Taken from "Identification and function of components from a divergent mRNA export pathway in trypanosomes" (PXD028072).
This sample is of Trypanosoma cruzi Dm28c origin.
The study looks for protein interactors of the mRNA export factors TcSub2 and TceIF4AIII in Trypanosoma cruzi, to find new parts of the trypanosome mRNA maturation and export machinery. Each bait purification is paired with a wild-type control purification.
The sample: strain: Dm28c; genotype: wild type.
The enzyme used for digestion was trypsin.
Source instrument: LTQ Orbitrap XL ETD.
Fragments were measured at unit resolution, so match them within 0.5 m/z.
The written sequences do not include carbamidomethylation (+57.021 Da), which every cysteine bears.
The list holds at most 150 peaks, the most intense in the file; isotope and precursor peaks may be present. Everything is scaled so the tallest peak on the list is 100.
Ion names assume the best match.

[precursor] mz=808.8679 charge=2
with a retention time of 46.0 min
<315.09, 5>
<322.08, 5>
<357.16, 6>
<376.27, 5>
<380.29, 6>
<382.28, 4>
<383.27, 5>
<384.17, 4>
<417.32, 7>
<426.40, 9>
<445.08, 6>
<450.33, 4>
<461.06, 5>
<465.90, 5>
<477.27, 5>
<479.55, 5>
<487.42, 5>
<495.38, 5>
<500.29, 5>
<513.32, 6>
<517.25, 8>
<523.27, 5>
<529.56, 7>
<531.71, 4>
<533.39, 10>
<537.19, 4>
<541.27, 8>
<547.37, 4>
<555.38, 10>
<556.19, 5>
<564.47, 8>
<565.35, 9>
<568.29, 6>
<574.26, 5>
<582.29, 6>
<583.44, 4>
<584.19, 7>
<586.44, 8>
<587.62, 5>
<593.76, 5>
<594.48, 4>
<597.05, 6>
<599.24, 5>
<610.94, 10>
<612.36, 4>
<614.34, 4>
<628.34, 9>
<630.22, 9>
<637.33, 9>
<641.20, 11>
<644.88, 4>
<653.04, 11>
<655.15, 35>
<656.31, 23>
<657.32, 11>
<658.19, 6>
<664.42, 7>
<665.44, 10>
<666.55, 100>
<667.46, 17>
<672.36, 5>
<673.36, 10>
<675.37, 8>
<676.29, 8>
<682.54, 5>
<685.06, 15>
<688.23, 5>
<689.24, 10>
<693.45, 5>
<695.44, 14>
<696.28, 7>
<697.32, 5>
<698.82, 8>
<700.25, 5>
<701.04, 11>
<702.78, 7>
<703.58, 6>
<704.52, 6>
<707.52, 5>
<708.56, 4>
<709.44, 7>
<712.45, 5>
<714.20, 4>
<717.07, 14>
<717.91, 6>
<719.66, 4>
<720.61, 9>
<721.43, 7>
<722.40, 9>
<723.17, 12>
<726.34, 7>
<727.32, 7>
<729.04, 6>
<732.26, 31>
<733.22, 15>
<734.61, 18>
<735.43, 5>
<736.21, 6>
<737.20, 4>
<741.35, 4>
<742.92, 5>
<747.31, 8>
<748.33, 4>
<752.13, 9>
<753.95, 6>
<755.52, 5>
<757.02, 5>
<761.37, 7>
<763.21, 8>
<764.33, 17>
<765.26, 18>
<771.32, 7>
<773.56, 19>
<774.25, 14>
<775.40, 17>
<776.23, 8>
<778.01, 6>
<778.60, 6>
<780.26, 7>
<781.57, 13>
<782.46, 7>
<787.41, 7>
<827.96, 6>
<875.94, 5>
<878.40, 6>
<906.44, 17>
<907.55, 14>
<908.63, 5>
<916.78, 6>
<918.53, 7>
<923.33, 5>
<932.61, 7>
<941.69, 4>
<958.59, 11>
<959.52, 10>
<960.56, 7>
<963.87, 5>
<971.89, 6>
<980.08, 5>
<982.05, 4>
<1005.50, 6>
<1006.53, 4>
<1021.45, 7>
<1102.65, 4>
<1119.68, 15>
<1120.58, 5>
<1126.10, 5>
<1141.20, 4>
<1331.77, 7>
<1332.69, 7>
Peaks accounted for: 383.27: b(4); 417.32: y(3); 555.38: b(6); 556.19: b(6) isotope; 564.47: y(4); 612.36: b(7); 666.55: y(12) 2+; 693.45: b(8)-H2O; 695.44: y(5); 696.28: y(5) isotope; 732.26: y(13) 2+; 775.40: y(6)-NH3; 776.23: y(6)-NH3 isotope; 906.44: y(7); 1005.50: y(8); 1006.53: y(8) isotope; 1119.68: y(10); 1120.58: y(10) isotope; 1331.77: y(12); 1332.69: y(12) isotope
Peptide: GPMPDGGVNPMFNQR
Match confidence: 99%
Mods: none | Elemental formula: C68H105N21O21S2 | Share of listed intensity explained: 22% | Bonds covered: 10 of 14 | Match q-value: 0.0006 | Source protein: Uncharacterized protein (TCDM_00673, V5C1A8) | Species: Trypanosoma cruzi | Precursor neutral mass: 1615.721 Da | Residues the ladder does not order: G1-P2, N9-P10, N13-R15